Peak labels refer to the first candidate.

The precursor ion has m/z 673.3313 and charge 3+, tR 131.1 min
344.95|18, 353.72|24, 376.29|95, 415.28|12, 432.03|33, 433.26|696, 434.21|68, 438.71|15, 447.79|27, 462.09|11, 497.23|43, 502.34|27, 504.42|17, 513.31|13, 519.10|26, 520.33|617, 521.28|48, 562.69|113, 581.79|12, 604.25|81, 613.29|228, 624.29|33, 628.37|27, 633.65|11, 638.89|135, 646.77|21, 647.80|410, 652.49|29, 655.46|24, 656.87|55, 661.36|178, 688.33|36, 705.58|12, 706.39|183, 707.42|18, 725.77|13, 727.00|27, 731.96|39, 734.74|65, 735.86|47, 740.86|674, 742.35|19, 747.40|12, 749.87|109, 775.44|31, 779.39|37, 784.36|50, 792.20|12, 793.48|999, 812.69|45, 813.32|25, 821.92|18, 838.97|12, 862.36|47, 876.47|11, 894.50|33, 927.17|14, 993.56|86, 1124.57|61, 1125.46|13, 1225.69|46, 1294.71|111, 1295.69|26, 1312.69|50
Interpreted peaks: y1 376.29 | y2 433.26 | y3 520.33 | y4 706.39 | y4++ 353.72 | y5 793.48 | y6 894.50 | y6++ 447.79 | b6 862.36 | b7 993.56 | b7++ 497.23 | b8 1124.57 | b8++ 562.69 | b9 1225.69 | b9++ 613.29 | b10 1312.69 | b10++ 656.87 | b11++ 749.87 | y3-H2O 502.34 | y4-H2O 688.33 | y5-H2O 775.44 | b9-H2O++ 604.25 | b10-H2O 1294.71 | b10-H2O++ 647.80 | b11-H2O++ 740.86 | b12-H2O++ 784.36 | y2 isotope 434.21 | y3 isotope 521.28 | y4 isotope 707.42 | b8 isotope 1125.46 | b10-H2O isotope 1295.69
Suggested sequence: [TMT6plex]-VASMEDMMTSWSGK[TMT6plex]
Certainty: firm
Other contenders: -
Mods: a TMT 6/10/11-plex tag on the N-terminus and a TMT 6/10/11-plex tag on K14
Chemical formula: C80[13C]8H142N18[15N]2O27S3
Theoretical neutral mass: 2016.9725 Da
Precursor mass error: -0.2 ppm
Explained intensity: 83%
Bond coverage: 8 of 13
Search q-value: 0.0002
Taxon: Paratrimastix pyriformis
Neutral mass: 2016.972 Da
Order taken from the database: V1-D6

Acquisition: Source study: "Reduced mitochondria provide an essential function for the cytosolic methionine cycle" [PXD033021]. Sample organism: Paratrimastix pyriformis. Sample conditions: material: cells; tmt channels: differential centrifugation subcellular fractions (LOPIT). The peptides result from digestion with trypsin. Which instrument and fragmentation? Orbitrap Fusion and CID. Fragment tolerance: 0.5 m/z.